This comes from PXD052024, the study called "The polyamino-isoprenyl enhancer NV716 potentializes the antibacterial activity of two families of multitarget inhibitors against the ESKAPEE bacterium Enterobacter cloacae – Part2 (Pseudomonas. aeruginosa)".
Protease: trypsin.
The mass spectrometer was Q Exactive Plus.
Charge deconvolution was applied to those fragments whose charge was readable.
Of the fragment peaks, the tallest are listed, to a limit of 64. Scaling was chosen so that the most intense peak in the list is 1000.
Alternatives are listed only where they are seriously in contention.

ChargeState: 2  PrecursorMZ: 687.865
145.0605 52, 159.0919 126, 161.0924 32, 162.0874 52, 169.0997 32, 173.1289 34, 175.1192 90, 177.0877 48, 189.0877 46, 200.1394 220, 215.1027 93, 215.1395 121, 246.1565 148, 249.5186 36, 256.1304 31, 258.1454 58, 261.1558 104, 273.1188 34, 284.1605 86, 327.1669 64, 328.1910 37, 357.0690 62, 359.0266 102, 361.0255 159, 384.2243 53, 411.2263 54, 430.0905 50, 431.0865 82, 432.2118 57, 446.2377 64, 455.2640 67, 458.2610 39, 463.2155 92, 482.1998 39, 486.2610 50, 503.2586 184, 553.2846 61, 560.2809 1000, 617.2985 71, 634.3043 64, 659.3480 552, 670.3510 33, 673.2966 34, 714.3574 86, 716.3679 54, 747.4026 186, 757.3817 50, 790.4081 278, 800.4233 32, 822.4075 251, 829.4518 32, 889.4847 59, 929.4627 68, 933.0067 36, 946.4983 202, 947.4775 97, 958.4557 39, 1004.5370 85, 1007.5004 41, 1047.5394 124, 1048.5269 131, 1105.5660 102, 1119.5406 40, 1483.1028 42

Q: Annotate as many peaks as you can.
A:
261.1558: y2 +NK
463.2155: y4 +SD
634.3043: y5 +K[Carbamyl]
790.4081: y7 +GV
889.4847: y8 +V
946.4983: y9 +G
1047.5394: y10 +T
215.1027: b2 +VD
328.1910: b3 +I
486.2610: b5 +TG
617.2985: y5-NH3
716.3679: y6-NH3
929.4627: y9-NH3
411.2263: b4-H2O
458.2610: a5
258.1454: int TGV

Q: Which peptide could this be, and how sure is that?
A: VDITGVGVK[Carbamyl]SDNK [probable]